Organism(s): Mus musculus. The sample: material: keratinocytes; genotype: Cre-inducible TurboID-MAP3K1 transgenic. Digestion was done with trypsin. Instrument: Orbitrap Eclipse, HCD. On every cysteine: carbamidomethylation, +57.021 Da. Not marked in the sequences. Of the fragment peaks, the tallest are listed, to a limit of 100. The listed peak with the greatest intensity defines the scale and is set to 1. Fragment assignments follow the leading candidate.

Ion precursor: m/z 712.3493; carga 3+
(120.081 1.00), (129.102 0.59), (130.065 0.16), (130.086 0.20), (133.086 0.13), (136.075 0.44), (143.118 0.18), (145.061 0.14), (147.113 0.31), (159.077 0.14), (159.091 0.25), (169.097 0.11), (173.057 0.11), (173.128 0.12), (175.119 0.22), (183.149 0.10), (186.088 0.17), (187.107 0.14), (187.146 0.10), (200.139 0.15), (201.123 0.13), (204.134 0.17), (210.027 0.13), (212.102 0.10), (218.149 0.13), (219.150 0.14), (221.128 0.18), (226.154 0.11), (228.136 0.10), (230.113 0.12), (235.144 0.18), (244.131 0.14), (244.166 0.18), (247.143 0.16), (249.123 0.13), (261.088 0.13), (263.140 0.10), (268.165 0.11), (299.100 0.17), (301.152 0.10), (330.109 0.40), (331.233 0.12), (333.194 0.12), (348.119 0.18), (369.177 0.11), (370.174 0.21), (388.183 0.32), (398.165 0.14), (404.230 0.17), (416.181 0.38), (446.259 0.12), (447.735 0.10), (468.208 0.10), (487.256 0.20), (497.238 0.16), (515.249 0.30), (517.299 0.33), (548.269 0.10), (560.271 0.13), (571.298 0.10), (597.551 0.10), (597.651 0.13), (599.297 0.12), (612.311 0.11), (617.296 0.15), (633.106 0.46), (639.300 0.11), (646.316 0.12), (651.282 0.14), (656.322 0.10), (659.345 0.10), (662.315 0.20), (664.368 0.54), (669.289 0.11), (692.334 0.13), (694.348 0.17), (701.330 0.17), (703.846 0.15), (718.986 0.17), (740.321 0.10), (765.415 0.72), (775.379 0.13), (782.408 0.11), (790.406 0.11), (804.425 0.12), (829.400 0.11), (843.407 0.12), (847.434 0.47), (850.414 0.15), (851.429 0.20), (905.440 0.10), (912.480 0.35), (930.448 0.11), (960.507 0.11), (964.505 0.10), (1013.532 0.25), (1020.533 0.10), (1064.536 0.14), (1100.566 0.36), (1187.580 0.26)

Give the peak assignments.
120.08 = F immonium, 129.10 = y1-H2O+, 130.09 = y1-NH3+, 145.06 = a2+, 147.11 = y1+, 173.06 = b2+, 200.14 = y2-H2O+, 201.12 = y2-NH3+, 218.15 = y2+, 244.13 = internal-SGV, 299.10 = b4-H2O+, 301.15 = internal-GSGV, 331.23 = y3+, 388.18 = a5+, 398.17 = b5-H2O+, 416.18 = b5+, 446.26 = y4+, 447.74 = y8-H2O++, 487.26 = a6+, 497.24 = b6-H2O+, 515.25 = b6+, 517.30 = y5+, 662.32 = b7+, 664.37 = y6+, 701.33 = b8-H2O+, 765.42 = y7+, 829.40 = b9-H2O+, 851.43 = y16-H2O++, 912.48 = y8+, 930.45 = b10-H2O+, 1013.53 = y9+, 1100.57 = y10+, 1187.58 = y11+

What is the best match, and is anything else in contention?
N(deam)GSGVVFGQTSSTFTFADLAK [99%]

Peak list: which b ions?
b2, b5, b6 and b7.

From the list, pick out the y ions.
y1, y2, y3, y4, y5, y6, y7, y8, y9, y10 and y11.

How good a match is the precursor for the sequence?
Error +2.0 ppm vs. calculated m/z 712.3479.